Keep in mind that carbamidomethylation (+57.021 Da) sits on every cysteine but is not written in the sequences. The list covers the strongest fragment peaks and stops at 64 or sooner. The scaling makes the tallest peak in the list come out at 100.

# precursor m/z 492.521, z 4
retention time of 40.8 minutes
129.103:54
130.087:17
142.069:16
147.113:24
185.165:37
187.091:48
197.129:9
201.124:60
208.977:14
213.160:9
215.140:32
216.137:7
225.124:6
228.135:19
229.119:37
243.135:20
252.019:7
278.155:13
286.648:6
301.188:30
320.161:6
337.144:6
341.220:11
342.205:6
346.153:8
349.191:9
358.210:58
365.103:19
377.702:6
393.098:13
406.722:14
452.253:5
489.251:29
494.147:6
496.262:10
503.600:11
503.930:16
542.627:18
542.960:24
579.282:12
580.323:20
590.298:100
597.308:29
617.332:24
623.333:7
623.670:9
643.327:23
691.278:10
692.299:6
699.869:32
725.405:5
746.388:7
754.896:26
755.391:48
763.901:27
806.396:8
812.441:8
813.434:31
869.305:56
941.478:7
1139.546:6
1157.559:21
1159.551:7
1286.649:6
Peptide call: VELVQLKSEESKTFAMK 0.99
Modifications: none
Intensity explained: 48%
From protein: cGMP-dependent protein kinase 1 (PRKG1, Q13976)
Location: 374-390
Organism: Homo sapiens
Precursor neutral mass: 1966.055 Da
Fragment matches: y1-H2O (129.10); y1-NH3 (130.09); y1 (147.11); a2 (201.12); b2 (229.12); y2 (278.16); internal-TFA (320.16); internal-LVQ (341.22); b3 (342.21); y3 (349.19); y7^2 (406.72); y4 (496.26); y14^3 (542.63); y14^3 13C (542.96); y10^2 (579.28); y15^3 (580.32); y5 (597.31); y16^3 (623.33); y16^3 13C (623.67); y11^2 (643.33); y12^2 (699.87); y6 (725.41); y13-H2O^2 (754.90); y13-NH3^2 (755.39); y13^2 (763.90); y7 (812.44); y14^2 (813.43); y8 (941.48); y10-H2O (1139.55); y10 (1157.56)

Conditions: Species sampled: Homo sapiens. The digesting enzyme was trypsin. The peptide ions were fragmented by HCD.